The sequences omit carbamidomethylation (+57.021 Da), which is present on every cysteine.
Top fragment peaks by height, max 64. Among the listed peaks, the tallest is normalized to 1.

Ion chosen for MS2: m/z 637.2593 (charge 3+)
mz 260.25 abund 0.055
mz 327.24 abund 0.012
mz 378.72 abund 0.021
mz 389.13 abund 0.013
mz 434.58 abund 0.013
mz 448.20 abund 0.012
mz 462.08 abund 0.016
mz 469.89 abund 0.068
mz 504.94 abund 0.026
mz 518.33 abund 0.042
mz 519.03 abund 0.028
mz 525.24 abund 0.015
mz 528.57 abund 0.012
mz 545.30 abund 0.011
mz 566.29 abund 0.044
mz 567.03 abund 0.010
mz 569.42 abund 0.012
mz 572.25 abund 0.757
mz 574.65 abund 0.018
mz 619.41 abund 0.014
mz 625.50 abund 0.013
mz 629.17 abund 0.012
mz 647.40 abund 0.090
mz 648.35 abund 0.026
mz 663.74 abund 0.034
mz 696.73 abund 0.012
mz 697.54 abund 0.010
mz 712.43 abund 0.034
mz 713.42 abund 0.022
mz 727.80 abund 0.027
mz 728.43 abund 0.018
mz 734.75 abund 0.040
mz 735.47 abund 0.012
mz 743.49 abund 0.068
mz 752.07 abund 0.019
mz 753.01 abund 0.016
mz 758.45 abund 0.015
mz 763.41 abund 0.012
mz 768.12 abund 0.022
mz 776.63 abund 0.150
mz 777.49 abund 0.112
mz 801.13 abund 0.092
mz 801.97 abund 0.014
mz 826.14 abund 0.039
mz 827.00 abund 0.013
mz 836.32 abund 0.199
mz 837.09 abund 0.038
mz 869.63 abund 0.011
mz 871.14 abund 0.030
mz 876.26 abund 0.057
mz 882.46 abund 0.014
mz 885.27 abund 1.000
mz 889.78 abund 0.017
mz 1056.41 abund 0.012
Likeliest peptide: AS[Phospho]ADCLRS[Phospho]LEEEELK [confident, 99%]
Mods: phosphorylation on S2 and phosphorylation on S8; Chemical formula: C71H122N20O35P2S; Precursor mass error: -0.9 ppm; Share of listed intensity explained: 26%; Bonds covered: 6 of 14; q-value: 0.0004
Ion assignments: 260.25 (y2+), 518.33 (y4+), 647.40 (y5+), 663.74 (y10++), 743.49 (y11++), 801.13 (y12++), 826.14 (b13++), 871.14 (y14-H3PO4++), 378.72 (b7-H3PO4++), 519.03 (b9-H3PO4++), 712.43 (b12-H3PO4++), 776.63 (y6+ or b13-H3PO4++), 836.32 (y13++ or b7-H2O+), 648.35 (y5+ isotope)

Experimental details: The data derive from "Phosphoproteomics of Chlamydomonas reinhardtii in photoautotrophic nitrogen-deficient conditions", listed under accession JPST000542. Recorded for this sample: organism: Chlamydomonas reinhardtii; material: cells; medium: photoautotrophic, nitrogen-deficient, air with 5% CO2. Proteolysis: trypsin. Analysis was carried out on LTQ Orbitrap. Fragment m/z values are accurate only to about 0.5.